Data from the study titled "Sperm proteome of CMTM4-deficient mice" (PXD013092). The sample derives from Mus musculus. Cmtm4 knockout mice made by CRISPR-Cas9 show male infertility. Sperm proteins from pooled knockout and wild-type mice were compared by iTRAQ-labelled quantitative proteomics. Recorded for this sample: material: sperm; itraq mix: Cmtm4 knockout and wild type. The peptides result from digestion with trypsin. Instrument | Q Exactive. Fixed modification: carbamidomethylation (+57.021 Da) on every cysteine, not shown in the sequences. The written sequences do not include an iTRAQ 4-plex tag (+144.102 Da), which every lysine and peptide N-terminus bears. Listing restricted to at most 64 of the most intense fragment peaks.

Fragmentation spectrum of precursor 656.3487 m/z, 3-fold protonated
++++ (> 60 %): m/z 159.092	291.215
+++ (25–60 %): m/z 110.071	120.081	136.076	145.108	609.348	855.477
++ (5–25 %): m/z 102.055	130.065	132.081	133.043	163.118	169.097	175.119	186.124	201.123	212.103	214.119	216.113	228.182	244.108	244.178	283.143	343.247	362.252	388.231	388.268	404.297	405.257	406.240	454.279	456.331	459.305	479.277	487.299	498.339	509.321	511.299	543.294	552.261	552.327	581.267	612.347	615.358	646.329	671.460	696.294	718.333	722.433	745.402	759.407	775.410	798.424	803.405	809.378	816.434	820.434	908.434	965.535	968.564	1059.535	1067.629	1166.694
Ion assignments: 291.215 y1+ | 405.257 y2+ | 552.327 y3+ | 609.348 y4+ | 722.433 y5+ | 965.535 y7+ | 388.231 b3+ | 487.299 b4+ | 615.358 b5+ | 759.407 b7+ | 816.434 b8+ | 1059.535 b10+ | 798.424 b8-H2O+ | 459.305 a4+ | 216.113 internal GW-CO | 244.108 internal GW | 120.081 imm F | 159.092 imm W | 145.108 intact tag
Assignment: SVGVQGSGWGWLGFNK
Posterior probability: 99%
Not ruled out: none found
PTMs: only the fixed ones
Chemical formula: C86[13C]6H135N23[15N]2O23
Intensity explained: 52%
Bonds covered: 12 of 15
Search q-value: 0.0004
Precursor neutral mass: 1966.024 Da
Stretches of unproven order: S1-G3, G6-S7